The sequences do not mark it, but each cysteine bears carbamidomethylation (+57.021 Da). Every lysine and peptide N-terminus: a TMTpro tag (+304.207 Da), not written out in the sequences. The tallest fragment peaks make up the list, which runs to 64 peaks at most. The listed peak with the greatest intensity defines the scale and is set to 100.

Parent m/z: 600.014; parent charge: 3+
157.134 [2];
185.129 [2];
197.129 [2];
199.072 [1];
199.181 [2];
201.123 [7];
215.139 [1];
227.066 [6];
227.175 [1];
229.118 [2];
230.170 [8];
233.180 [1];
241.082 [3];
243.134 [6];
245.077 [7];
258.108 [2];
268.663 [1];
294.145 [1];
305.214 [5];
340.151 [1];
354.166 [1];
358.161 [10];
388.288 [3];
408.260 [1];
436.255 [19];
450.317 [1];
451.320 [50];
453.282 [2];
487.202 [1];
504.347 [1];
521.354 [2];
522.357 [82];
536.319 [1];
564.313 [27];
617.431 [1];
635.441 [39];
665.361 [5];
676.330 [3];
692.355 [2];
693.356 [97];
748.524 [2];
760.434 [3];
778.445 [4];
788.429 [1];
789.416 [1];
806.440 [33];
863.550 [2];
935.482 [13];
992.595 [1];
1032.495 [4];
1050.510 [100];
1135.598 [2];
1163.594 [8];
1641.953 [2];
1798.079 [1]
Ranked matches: {"MQELEDILAK": "99%"}
Mods: only the fixed ones
Molecular formula: C67[13C]14H138N14[15N]4O24S
Theoretical neutral mass: 1797.0203 Da
Intensity explained: 94%
Order taken from the database: none
Interpreted peaks:
157.134 [2] = internal LA-CO;
185.129 [2] = internal LA;
197.129 [2] = unassigned;
199.072 [1] = unassigned;
199.181 [2] = internal IL-CO;
201.123 [7] = internal DI-CO;
215.139 [1] = internal EL-CO;
227.066 [6] = internal ED-H2O;
227.175 [1] = internal IL;
229.118 [2] = internal DI;
230.170 [8] = unassigned;
233.180 [1] = unassigned;
241.082 [3] = unassigned;
243.134 [6] = internal EL;
245.077 [7] = internal ED;
258.108 [2] = internal QE;
268.663 [1] = unassigned;
294.145 [1] = unassigned;
305.214 [5] = tag ion;
340.151 [1] = internal LED-H2O;
354.166 [1] = unassigned;
358.161 [10] = internal LED;
388.288 [3] = unassigned;
408.260 [1] = a1;
436.255 [19] = b1;
450.317 [1] = unassigned;
451.320 [50] = y1;
453.282 [2] = unassigned;
487.202 [1] = internal ELED;
504.347 [1] = y2-H2O;
521.354 [2] = unassigned;
522.357 [82] = y2;
536.319 [1] = a2;
564.313 [27] = b2;
617.431 [1] = y3-H2O;
635.441 [39] = y3;
665.361 [5] = a3;
676.330 [3] = b3-NH3;
692.355 [2] = unassigned;
693.356 [97] = b3;
748.524 [2] = y4;
760.434 [3] = unassigned;
778.445 [4] = a4;
788.429 [1] = b4-H2O;
789.416 [1] = b4-NH3;
806.440 [33] = b4;
863.550 [2] = y5;
935.482 [13] = b5;
992.595 [1] = y6;
1032.495 [4] = b6-H2O;
1050.510 [100] = b6;
1135.598 [2] = a7;
1163.594 [8] = b7;
1641.953 [2] = unassigned;
1798.079 [1] = unassigned

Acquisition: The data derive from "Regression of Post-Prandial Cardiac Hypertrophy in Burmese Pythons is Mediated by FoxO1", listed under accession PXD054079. Species of origin: Python bivittatus. The sample: material: heart ventricle tissue; mixed: pooled feeding timepoints (TMT multiplex). The proteins underwent trypsin digestion. What were the spectra measured on? Q Exactive HF-X. Multiply charged fragments may be listed at their singly charged m/z, since the data were charge-deconvoluted.